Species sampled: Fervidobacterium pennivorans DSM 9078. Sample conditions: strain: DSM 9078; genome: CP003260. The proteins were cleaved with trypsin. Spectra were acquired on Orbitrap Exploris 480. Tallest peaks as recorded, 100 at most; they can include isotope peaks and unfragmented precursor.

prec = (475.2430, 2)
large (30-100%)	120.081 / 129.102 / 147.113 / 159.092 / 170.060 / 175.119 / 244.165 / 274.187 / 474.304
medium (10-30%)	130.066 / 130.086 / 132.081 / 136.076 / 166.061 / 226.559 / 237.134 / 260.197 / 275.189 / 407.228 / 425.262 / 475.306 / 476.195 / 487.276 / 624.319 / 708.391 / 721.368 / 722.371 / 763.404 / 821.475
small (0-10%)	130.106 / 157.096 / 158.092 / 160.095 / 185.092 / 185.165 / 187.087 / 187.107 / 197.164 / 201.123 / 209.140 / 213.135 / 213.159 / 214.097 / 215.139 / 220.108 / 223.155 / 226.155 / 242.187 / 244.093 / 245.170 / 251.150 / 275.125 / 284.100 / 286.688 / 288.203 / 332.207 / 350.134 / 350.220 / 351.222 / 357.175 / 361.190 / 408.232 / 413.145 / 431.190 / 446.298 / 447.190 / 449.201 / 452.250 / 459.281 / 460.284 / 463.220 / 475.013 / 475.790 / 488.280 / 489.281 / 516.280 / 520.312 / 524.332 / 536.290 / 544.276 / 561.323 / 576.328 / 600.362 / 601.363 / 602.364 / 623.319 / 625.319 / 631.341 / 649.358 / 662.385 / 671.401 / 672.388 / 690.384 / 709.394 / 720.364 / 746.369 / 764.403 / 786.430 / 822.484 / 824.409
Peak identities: y1 +K (147.113); y2 +P (244.165); y3 +Y (407.228); y4 +L (520.312); y5 +E (649.358); y6 +N (763.404); y1-H2O (129.102); y1-NH3 (130.086); y2-H2O (226.155); y5-H2O (631.341); y6-NH3 (746.369); b2-NH3 (284.100); b3-NH3 (413.145); internal-NEL (357.175); immonium Y (136.076); immonium W (159.092); y1-H2O M+1 (130.106); immonium W M+1 (160.095); y2 M+1 (245.170); y3 M+1 (408.232); y6 M+1 (764.403)
First choice: WNELYPK
Conf.: very strong
Mods: none
Monoisotopic mass: 948.4705 Da
Error: +1.0 ppm
Explained intensity: 33%
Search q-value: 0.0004
From protein: Endoglucanase (Ferpe_1841, H9UEE9)
Residues: 191-197
Species: Fervidobacterium pennivorans
Further peaks fit a co-eluting peptide: KLFDSVIK (2+, m/z 475.29): b2 (242.187); y2 (260.197); y4 (446.298); y5 (561.323); b6 (690.384); y6 (708.391); y7 (821.475)